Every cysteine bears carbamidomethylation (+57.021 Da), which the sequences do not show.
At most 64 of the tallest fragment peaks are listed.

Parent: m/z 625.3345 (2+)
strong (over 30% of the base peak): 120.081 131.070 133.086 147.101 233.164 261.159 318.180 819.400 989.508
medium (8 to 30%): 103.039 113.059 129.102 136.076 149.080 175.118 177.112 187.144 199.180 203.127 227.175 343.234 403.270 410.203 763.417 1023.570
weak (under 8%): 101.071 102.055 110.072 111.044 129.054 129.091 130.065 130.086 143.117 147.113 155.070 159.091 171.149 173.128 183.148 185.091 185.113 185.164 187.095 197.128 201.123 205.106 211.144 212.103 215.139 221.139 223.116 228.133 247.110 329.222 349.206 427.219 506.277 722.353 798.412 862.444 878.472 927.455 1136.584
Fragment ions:
175.118 y1 +R
506.277 y4 +LMS
722.353 y6 +SE
819.400 y7 +P
410.203 y7^2
989.508 y9 +GL
1136.584 y10 +F
261.159 b2 +LF
318.180 b3 +G
233.164 a2
183.148 int LP-CO
185.091 int PS
211.144 int LP
427.219 int LPSE
102.055 imm. E
120.081 imm. F
Peptide: LFGLPSELMSR (0.99)
Modified residues: none; Formula: C56H92N14O16S; Precursor mass error: +0.6 ppm; Intensity explained: 48%; Cleavages seen: 7 of 10; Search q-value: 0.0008; Order taken from the database: S6-E7, L8-S10

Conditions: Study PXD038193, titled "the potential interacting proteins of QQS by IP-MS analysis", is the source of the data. Species: Arabidopsis thaliana. Conditions of this sample: material: anthers; time: flower stage 12-15; genotype: QQS overexpression (35S:QQS-GFP); extract: anti-GFP immunoprecipitation. enzyme=trypsin. Spectra from LTQ, fragmentation method HCD.